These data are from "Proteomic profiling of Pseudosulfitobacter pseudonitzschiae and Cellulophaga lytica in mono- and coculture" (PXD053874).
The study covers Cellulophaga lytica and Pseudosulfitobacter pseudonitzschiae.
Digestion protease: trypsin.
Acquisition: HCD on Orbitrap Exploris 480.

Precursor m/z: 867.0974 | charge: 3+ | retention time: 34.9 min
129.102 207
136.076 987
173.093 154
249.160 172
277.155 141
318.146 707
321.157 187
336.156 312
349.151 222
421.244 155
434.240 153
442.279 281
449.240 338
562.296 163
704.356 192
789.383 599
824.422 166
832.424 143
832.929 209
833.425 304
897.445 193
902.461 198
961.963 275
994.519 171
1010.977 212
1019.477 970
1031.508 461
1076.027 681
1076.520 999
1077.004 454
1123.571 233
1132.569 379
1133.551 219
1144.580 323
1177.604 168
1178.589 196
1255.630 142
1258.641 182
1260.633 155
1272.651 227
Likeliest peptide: ATYLIDEEGTVFHEGINHMPLGR
How sure: very high, 99%
PTMs: none | Calculated mass: 2598.2537 Da | Precursor error: +6.4 ppm | Intensity explained: 69% | Source protein: Thioredoxin peroxidase (Celly_3027, F0RCW2) | Location: 143-165 | Species: Cellulophaga lytica | Order taken from the database: A1-T2, G9-V11, G15-I16, N17-M19, P20-R23
Annotation: 442.279 [y4+] | 824.422 [y7+] | 994.519 [y9+] | 1123.571 [y10+] | 562.296 [y10++] | 1260.633 [y11+] | 704.356 [y12++] | 832.929 [y15++] | 897.445 [y16++] | 961.963 [y17++] | 1019.477 [y18++] | 1076.027 [y19++] | 1132.569 [y20++] | 173.093 [b2+] | 336.156 [b3+] | 449.240 [b4+] | 1010.977 [y18-NH3++] | 1255.630 [y22-H2O++] | 318.146 [b3-H2O+] | 421.244 [a4+] | 249.160 [YL-CO internal] | 277.155 [YL internal] | 136.076 [immonium Y] | 833.425 [y15++ isotope] | 1076.520 [y19++ isotope]